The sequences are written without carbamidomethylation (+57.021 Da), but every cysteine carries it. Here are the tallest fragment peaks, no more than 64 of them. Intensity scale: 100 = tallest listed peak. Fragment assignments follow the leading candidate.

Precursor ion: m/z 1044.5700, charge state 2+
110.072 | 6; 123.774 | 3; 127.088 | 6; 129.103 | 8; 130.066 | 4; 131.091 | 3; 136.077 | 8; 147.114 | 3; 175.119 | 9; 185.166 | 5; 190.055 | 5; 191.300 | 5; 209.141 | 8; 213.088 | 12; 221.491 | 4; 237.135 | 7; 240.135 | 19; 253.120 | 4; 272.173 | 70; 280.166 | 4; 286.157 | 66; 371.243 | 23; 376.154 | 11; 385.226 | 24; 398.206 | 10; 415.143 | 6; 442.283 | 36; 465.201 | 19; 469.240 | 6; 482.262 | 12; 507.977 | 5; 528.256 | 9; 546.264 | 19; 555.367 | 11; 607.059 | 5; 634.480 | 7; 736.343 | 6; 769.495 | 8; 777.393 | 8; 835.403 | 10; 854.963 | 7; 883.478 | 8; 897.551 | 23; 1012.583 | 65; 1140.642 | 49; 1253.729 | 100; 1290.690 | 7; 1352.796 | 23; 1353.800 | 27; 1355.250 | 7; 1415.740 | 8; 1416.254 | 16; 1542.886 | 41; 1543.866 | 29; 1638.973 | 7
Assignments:
175.12 y1
272.17 y2
371.24 y3
442.28 y4
555.37 y5
769.50 y7
897.55 y8
1012.58 y9
1140.64 y10
1253.73 y11
1352.80 y12
286.16 internal-VW
385.23 internal-VWV
110.07 Imm-H
1353.80 y12 isotope
Rank 1: [Carbamyl]-NHRVWVLQDQTLIAVPR
Reliability: 90%
PTMs: carbamylation on the N-terminus
Formula: C93H150N30O25
Calculated monoisotopic mass: 2087.1388 Da
Bond coverage: 11 of 16
Protein: Interleukin-36 alpha (IL36A, Q9UHA7)
Protein's organism: Homo sapiens
Order not shown by the fragments: N1-W5, T11-L12

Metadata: Sampled organism(s): Homo sapiens. Fragmentation technique: HCD.